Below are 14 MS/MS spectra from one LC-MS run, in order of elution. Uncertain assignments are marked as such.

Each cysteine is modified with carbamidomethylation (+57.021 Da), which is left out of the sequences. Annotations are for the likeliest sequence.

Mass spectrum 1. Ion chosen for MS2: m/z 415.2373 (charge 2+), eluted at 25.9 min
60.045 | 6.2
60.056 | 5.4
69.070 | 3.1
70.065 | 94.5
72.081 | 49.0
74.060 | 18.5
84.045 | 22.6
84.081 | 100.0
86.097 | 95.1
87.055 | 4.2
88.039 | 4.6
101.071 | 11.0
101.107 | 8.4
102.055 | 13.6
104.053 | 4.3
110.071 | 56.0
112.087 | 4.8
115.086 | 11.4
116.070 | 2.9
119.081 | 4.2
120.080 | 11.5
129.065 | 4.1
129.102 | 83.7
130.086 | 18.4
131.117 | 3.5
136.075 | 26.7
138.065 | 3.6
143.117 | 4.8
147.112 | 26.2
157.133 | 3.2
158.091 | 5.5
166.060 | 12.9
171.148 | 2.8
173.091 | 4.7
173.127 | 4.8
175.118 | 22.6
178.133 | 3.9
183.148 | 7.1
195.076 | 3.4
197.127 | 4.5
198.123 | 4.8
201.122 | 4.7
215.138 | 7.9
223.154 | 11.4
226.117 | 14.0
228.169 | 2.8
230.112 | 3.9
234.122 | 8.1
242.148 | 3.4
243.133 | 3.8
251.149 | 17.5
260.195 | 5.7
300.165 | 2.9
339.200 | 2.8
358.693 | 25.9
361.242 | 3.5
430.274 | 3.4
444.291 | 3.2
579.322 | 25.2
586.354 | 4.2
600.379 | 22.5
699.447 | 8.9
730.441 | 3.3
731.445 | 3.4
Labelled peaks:
- 147.11: y1 +K
- 260.20: y2 +I
- 361.24: y3 +T
- 358.69: y6 2+ +HM[+15.9949]A
- 251.15: b2 +LH
- 129.10: y1-H2O
- 130.09: y1-NH3
- 223.15: a2
- 74.06: Imm-T
- 84.08: Imm-K-NH3
- 86.10: Imm-L/I
- 101.11: Imm-K
- 104.05: Imm-M
- 110.07: Imm-H
Assignment: LHM[+15.9949]ATIK
Assignment confidence: 65%
Not ruled out: something else, probability 35%
Observed mass: 828.460 Da

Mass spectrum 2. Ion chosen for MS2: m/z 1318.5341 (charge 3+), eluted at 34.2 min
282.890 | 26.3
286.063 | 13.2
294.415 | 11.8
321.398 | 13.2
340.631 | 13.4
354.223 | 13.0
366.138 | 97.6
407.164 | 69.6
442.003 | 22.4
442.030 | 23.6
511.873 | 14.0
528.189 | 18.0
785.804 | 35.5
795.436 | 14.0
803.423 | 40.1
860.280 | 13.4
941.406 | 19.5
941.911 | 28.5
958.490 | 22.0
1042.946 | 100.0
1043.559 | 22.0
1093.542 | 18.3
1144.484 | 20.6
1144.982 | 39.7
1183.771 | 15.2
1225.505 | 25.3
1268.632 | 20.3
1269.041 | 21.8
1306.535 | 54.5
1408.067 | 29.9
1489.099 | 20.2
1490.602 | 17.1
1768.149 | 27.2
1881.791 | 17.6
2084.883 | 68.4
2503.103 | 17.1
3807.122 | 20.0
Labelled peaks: none
Assignment: unidentified
Observed mass: 3952.580 Da

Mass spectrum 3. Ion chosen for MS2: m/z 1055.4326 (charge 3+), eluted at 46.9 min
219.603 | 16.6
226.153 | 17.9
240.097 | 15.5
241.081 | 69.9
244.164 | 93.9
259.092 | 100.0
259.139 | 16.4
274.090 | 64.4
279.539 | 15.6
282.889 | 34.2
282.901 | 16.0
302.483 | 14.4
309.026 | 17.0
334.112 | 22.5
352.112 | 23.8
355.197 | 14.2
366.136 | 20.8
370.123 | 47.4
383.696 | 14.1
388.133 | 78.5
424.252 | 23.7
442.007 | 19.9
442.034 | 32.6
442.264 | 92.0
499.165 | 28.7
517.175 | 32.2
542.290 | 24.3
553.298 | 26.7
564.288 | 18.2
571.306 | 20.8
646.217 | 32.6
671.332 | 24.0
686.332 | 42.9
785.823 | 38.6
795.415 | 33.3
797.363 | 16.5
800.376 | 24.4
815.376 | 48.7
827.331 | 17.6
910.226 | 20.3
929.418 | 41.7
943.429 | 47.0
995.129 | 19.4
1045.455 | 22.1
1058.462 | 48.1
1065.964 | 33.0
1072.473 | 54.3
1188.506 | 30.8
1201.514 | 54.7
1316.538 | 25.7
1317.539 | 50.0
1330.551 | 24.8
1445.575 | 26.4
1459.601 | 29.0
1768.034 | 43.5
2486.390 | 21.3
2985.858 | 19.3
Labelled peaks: none
Assignment: unknown
Observed mass: 3163.276 Da
Seems to contain ions of: AAAAKEEEEEEEEEEEEEEQEDEPTPK/3 at m/z 1054.76, with y2 244.16, y4 442.26, b6 542.29, y5 571.31, b7 671.33, y6 686.33, b8 800.38, y7 815.38, b9 929.42, b10 1058.46, y9 1072.47, y10 1201.51, y12 1459.60

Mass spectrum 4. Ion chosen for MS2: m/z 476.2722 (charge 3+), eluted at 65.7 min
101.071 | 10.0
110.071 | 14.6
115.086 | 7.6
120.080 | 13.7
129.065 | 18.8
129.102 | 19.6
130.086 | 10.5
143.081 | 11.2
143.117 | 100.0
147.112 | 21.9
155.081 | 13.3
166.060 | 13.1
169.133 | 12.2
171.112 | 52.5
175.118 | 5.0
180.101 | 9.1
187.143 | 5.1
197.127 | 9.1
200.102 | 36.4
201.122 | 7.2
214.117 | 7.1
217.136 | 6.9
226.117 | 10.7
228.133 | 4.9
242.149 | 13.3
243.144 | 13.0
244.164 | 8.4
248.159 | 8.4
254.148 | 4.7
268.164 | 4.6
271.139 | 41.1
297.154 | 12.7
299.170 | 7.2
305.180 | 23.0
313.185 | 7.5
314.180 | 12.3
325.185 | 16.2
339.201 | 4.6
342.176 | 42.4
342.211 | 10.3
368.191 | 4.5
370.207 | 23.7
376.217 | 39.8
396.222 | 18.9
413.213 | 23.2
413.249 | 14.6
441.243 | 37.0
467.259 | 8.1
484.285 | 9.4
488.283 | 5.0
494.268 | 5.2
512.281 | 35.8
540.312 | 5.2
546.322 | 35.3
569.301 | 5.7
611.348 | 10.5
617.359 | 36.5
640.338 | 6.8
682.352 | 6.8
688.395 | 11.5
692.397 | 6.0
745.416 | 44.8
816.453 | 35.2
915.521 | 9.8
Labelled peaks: none
Assignment: unidentified
Observed mass: 1425.795 Da

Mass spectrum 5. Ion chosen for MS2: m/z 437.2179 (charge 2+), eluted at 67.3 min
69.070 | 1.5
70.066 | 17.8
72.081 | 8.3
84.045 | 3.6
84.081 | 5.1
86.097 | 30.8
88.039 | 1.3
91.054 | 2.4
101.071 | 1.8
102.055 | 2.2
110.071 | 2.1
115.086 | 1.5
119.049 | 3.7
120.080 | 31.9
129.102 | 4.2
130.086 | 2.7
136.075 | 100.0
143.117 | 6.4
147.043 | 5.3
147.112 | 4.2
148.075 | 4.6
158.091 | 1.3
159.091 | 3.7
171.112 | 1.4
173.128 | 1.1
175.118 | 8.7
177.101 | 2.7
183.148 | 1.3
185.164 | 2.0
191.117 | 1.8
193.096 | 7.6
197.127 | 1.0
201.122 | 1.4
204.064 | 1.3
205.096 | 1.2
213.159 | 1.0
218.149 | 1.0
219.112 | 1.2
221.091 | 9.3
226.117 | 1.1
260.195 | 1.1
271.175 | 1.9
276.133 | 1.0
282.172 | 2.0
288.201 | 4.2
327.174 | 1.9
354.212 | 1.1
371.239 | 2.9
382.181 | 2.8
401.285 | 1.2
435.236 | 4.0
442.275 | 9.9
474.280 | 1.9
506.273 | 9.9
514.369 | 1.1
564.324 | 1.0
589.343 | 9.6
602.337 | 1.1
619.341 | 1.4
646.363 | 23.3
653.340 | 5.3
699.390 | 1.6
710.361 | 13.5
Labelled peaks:
- 147.11: y1 +K
- 435.24: y3 +CK
- 506.27: y4 +A
- 129.10: y1-H2O
- 130.09: y1-NH3
- 102.06: a1
- 84.05: Imm-E-H2O
- 84.08: Imm-K-NH3
- 110.07: Imm-H
Assignment: ETHACKK
Assignment confidence: 45%
Not ruled out: something else, probability 55%
Observed mass: 872.421 Da

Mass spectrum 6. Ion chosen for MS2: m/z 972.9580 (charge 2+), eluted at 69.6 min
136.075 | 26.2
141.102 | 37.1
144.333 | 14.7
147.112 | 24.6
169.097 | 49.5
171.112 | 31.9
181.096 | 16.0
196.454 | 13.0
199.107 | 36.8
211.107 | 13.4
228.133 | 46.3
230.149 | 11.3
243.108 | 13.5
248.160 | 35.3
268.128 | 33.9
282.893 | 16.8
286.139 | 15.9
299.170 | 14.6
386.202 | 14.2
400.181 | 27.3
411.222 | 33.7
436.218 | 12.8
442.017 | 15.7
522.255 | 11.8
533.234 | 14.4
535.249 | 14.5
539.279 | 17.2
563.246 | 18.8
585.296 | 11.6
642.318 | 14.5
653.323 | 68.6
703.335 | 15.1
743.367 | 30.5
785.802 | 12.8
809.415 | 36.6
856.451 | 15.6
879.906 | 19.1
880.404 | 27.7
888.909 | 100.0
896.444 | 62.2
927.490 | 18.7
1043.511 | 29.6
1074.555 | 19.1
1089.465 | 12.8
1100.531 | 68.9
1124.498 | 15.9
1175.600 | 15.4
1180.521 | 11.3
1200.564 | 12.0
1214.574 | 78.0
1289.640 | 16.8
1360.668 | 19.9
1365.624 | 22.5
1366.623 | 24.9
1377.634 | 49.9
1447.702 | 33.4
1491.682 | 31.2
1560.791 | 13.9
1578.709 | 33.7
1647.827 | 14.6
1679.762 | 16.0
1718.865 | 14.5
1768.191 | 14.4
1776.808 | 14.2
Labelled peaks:
- 147.11: y1 +K
- 248.16: y2 +T
- 411.22: y3 +Y
- 539.28: y4 +Q
- 653.32: y5 +N
- 809.42: y7 +GV
- 896.44: y8 +S
- 1043.51: y9 +F
- 522.26: y9 2+
- 1100.53: y10 +G
- 1214.57: y11 +N
- 1377.63: y12 +Y
- 1491.68: y13 +N
- 1578.71: y14 +S
- 1679.76: y15 +T
- 1776.81: y16 +P
- 888.91: y16 2+
- 169.10: b2 +PA
- 230.15: y2-H2O
- 879.91: y16-H2O 2+
- 880.40: y16-NH3 2+
- 436.22: b5-H2O
- 141.10: a2
- 171.11: int PT-CO
- 181.10: int PT-H2O
- 199.11: int PT
- 243.11: int NQ
- 268.13: int PTS-H2O
- 286.14: int PTS
- 400.18: int PTSN
- 563.25: int PTSNY
- 136.08: Imm-Y
Assignment: PAPTSNYNGFSGVNQYTK
Assignment confidence: 90%
Not ruled out: none
Elemental formula: C86H125N23O29
Calculated mass: 1943.9014 Da
Error: +0.0 ppm
Explained intensity: 66%
Bond coverage: 15 of 17
Observed mass: 1943.901 Da
Probably mixed in: VQASLSANTFAITGHAETK/2 at m/z 973.50, with b2 228.13, b3 299.17, b4 386.20, y5 585.30, y6 642.32, y7 743.37, y8 856.45, y9 927.49, y10 1074.56, y11 1175.60, y12 1289.64, y14 1447.70, y15 1560.79, y16 1647.83, y17 1718.87

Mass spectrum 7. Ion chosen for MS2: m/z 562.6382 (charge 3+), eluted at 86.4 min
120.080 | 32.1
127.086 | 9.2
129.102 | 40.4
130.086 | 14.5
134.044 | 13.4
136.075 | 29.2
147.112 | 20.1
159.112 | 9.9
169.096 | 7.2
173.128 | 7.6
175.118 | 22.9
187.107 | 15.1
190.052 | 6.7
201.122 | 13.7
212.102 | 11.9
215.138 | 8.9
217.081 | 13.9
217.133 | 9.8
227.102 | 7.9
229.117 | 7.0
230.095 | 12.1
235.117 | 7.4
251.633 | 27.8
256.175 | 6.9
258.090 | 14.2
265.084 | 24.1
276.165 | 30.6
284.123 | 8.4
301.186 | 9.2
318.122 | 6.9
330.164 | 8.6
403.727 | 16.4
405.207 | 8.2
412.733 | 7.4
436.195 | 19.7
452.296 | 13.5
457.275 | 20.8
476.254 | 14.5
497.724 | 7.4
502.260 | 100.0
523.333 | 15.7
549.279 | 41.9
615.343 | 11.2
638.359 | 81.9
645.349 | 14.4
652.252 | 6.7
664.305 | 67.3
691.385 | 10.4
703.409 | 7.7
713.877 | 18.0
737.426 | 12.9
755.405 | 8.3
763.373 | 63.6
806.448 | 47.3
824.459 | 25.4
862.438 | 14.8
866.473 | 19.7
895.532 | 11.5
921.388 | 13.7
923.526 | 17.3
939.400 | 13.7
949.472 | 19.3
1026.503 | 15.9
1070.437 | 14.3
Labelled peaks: none
Assignment: no reliable match
Observed mass: 1684.893 Da

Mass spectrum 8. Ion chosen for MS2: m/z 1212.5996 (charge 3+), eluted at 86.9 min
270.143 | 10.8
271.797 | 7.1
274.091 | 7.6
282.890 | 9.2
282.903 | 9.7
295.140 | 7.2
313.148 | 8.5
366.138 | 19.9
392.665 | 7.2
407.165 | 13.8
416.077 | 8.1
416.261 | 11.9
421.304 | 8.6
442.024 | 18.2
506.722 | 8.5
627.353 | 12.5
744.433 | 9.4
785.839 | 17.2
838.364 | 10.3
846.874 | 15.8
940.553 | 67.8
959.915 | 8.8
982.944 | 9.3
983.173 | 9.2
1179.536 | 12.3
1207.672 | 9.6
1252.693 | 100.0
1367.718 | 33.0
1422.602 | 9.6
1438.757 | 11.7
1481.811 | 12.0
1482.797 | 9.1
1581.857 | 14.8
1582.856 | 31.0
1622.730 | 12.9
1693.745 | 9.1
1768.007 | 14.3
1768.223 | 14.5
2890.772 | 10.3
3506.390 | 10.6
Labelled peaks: none
Assignment: none found
Observed mass: 3634.777 Da

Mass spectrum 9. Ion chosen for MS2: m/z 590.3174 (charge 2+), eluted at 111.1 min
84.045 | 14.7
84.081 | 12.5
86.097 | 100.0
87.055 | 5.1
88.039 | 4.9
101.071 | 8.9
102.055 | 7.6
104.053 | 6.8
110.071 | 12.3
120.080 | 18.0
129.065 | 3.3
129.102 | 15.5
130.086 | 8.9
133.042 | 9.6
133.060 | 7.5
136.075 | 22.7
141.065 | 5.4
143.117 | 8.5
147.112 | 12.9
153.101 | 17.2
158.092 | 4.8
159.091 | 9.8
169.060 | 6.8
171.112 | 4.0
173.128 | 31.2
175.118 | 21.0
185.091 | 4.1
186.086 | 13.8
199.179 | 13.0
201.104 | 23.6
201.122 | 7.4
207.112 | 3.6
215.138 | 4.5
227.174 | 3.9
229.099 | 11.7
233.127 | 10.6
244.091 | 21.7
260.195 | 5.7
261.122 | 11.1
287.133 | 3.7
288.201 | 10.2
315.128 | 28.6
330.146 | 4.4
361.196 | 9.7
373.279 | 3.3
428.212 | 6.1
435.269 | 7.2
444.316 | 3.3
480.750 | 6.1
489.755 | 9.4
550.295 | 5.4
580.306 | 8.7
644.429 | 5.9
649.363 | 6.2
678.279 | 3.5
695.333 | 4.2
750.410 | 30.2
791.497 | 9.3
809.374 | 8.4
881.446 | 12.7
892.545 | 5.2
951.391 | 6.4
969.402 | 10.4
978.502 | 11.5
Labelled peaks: none
Assignment: no peptide assigned
Observed mass: 1178.620 Da
Seems to contain ions of: ANTTFSLALLK/2 at m/z 589.84, with y1 147.11, b2 186.09, y2 260.20, b3 287.13, y3 373.28, y4 444.32, y7 791.50, y8 892.55

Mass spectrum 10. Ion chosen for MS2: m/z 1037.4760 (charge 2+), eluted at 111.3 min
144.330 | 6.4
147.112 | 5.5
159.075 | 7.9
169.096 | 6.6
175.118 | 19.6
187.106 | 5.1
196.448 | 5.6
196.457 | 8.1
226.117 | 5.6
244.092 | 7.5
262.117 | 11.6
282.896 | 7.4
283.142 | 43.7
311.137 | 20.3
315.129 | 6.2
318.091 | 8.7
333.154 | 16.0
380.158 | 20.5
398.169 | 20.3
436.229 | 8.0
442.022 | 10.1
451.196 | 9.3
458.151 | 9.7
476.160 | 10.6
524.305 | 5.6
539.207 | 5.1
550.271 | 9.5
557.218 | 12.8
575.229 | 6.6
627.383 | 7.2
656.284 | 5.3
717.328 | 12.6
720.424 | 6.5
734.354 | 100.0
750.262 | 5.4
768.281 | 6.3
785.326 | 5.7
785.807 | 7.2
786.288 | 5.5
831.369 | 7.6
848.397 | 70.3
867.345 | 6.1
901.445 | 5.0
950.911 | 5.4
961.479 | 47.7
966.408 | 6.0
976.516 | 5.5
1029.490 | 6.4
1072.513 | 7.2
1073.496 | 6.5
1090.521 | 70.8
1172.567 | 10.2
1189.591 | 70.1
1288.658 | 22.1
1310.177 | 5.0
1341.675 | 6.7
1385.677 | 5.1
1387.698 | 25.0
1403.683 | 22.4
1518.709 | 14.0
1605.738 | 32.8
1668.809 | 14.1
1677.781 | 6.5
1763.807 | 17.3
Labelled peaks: none
Assignment: unidentified
Observed mass: 2072.937 Da

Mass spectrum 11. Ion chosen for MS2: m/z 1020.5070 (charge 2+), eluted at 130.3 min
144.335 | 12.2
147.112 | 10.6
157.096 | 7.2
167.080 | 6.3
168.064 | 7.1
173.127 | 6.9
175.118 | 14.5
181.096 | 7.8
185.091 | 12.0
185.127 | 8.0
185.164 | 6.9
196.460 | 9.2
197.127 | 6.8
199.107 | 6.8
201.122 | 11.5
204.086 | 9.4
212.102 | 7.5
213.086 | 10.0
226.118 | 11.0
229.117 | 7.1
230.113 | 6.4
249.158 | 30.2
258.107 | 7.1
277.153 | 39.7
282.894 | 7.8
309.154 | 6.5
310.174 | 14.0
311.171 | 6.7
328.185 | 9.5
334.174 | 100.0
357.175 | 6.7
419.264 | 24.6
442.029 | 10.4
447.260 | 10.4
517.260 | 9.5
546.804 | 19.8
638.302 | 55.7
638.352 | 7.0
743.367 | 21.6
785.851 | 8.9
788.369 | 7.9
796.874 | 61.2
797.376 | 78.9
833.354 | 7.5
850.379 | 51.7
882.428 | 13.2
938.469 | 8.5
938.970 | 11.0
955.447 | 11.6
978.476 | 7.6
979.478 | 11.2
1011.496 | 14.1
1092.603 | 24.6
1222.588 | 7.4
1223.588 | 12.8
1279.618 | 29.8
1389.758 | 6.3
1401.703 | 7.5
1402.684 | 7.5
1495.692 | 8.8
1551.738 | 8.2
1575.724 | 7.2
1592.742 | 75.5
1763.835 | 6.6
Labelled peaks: none
Assignment: no reliable match
Observed mass: 2038.999 Da
Seems to contain ions of: YLGLPSEGPFKPDHYRY/2 at m/z 1020.00, with b2 277.15, b3 334.17, b4 447.26, y4 638.30, y6 850.38, y7 978.48, y10 1279.62, b13 1401.70, y12 1495.69, y13 1592.74

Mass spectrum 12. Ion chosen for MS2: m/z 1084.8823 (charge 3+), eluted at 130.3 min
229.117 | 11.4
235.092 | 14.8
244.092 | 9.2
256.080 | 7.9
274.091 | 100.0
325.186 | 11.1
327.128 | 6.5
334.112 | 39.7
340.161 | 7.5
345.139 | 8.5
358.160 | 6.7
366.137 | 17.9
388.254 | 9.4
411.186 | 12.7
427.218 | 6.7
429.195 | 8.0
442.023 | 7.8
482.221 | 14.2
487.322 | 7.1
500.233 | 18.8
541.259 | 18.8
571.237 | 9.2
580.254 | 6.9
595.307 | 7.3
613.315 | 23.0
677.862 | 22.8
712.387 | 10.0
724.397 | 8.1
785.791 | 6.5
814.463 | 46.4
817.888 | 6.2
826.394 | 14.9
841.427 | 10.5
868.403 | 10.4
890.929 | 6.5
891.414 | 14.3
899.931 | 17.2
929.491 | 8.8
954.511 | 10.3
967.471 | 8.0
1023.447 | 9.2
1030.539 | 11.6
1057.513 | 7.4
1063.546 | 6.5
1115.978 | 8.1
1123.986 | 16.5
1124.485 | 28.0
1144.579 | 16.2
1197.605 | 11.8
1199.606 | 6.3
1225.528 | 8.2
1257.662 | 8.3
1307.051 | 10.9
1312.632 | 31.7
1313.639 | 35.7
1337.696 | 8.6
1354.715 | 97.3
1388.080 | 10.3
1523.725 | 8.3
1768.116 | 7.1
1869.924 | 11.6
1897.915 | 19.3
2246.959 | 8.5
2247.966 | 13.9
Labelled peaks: none
Assignment: not identified
Observed mass: 3251.625 Da

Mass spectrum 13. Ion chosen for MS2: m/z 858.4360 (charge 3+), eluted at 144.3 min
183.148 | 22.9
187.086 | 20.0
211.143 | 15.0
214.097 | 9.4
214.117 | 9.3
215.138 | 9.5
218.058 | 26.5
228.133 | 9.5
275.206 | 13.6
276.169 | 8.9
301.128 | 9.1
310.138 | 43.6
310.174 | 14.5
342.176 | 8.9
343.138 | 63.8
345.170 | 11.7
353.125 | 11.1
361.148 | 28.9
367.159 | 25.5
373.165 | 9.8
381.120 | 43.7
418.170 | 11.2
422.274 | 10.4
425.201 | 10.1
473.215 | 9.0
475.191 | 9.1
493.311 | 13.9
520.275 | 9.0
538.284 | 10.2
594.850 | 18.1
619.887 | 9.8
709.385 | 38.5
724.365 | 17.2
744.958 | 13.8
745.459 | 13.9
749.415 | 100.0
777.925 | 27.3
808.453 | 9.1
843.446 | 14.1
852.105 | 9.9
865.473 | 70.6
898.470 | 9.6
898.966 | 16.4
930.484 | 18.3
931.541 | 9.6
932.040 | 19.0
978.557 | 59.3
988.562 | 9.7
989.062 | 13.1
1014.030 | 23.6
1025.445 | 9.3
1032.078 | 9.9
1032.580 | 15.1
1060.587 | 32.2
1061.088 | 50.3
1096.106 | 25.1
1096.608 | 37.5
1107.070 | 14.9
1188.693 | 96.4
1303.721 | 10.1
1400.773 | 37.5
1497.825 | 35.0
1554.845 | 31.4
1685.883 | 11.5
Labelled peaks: none
Assignment: not identified
Observed mass: 2572.286 Da

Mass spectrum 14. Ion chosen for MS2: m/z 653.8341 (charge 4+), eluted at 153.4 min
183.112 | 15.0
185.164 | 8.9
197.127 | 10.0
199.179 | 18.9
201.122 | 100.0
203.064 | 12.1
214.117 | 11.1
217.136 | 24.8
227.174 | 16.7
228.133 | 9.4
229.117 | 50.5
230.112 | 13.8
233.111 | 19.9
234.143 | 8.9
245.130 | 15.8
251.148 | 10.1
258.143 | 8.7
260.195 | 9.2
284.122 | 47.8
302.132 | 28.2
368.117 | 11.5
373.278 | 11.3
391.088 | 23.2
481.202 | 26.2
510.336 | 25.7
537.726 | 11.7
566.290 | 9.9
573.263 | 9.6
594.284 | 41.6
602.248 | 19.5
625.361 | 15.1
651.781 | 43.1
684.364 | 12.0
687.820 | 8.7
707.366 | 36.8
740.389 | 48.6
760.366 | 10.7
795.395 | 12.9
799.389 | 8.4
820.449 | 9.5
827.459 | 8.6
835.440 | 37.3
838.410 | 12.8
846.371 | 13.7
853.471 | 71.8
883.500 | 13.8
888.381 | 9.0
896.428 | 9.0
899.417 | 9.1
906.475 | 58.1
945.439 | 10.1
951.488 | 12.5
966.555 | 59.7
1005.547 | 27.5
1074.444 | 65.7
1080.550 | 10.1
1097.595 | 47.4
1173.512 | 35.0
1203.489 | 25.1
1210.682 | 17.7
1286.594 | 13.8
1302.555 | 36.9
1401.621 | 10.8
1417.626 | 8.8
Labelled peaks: none
Assignment: unassigned
Observed mass: 2611.307 Da

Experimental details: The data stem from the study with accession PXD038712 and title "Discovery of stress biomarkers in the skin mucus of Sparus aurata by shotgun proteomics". The sample was obtained from Sparus aurata. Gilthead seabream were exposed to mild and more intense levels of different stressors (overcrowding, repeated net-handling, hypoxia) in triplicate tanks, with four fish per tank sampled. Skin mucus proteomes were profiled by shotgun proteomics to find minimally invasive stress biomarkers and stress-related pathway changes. Recorded for this sample: material: skin mucus; treatment: hypoxia. Digest: trypsin. Acquired on Q Exactive.